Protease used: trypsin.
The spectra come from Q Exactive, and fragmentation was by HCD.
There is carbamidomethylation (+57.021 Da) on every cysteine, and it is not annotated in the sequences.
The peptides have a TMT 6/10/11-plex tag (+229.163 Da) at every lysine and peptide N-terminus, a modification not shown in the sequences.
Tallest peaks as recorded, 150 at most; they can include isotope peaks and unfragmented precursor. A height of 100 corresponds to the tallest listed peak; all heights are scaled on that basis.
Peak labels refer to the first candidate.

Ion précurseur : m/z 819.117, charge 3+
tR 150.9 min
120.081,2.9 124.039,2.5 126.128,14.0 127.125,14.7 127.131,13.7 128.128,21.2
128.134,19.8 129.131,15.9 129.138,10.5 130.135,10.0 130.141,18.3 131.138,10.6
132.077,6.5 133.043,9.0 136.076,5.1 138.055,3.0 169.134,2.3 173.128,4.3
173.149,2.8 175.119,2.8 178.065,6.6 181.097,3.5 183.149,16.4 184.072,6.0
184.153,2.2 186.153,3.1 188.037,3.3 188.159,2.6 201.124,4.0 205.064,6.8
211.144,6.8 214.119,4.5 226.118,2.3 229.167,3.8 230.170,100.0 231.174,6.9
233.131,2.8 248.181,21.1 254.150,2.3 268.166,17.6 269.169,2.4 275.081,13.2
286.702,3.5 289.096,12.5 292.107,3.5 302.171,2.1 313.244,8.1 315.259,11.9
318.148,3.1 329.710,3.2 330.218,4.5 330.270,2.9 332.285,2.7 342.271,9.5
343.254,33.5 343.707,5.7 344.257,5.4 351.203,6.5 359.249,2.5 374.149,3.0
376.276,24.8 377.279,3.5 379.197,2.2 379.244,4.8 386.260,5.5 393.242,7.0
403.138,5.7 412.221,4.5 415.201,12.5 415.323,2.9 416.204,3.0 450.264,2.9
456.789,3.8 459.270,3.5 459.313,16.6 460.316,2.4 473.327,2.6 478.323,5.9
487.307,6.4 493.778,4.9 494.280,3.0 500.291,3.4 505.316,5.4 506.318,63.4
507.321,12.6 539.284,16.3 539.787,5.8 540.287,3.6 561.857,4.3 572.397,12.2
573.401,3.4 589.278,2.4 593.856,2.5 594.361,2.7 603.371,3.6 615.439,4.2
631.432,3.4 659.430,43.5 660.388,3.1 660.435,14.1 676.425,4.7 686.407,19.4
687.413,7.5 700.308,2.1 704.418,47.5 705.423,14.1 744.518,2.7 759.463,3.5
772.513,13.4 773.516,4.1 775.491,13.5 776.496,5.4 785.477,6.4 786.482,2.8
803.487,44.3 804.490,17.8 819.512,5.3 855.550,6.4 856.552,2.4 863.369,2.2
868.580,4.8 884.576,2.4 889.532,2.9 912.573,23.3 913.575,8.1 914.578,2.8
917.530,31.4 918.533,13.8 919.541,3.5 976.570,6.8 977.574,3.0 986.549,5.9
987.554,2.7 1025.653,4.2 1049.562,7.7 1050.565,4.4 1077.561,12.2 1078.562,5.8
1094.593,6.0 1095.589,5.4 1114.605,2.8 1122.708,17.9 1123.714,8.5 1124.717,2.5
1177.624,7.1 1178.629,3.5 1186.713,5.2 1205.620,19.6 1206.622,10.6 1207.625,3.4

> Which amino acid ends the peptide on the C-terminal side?
K, that is, lysine.

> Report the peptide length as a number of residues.
Number of residues: 17.

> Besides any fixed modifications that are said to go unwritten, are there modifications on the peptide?
Yes, the peptide is modified: oxidation on M12 and oxidation on M16.

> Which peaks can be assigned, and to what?
126.13 reporter, 127.13 reporter, 127.13 reporter, 128.13 reporter, 128.13 reporter, 129.13 reporter, 129.14 reporter, 130.14 reporter, 130.14 reporter, 131.14 reporter, 133.04 imm. C(cam), 136.08 imm. Y, 230.17 tag ion, 231.17 tag ion 13C, 268.17 int PLG, 269.17 int PLG 13C, 315.26 a1, 318.15 int LGM(ox), 343.25 b1, 344.26 b1 13C, 359.25 y1-NH3, 374.15 int VNC, 376.28 y1, 377.28 y1 13C, 403.14 int NCQ, 412.22 int PTVN, 415.20 int PLGM(ox), 416.20 int PLGM(ox) 13C, 459.31 y2-CH4SO, 460.32 y2-CH4SO 13C, 478.32 a2, 506.32 b2, 507.32 b2 13C, 572.40 y3-CH4SO, 573.40 y3-CH4SO 13C, 603.37 b3, 659.43 y4-CH4SO, 660.44 y4-CH4SO 13C, 676.43 a4, 686.41 b4-H2O, 687.41 b4-H2O 13C, 700.31 int PTVNCQ, 704.42 b4, 705.42 b4 13C, 772.51 y5-CH4SO, 773.52 y5-CH4SO 13C, 775.49 a5, 776.50 a5 13C, 785.48 b5-H2O, 786.48 b5-H2O 13C, 803.49 b5, 804.49 b5 13C, 889.53 a6, 917.53 b6, 918.53 b6 13C, 919.54 b6 13C2, 976.57 y7-CH4SO, 977.57 y7-CH4SO 13C, 1049.56 a7, 1050.57 a7 13C, 1077.56 b7, 1078.56 b7 13C, 1177.62 a8, 1178.63 a8 13C, 1186.71 y9-CH4SO, 1205.62 b8, 1206.62 b8 13C, 1207.63 b8 13C2

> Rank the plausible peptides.
#1 IYPTVNCQPLGM(ox)ISLM(ox)K [90%]

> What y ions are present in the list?
y1.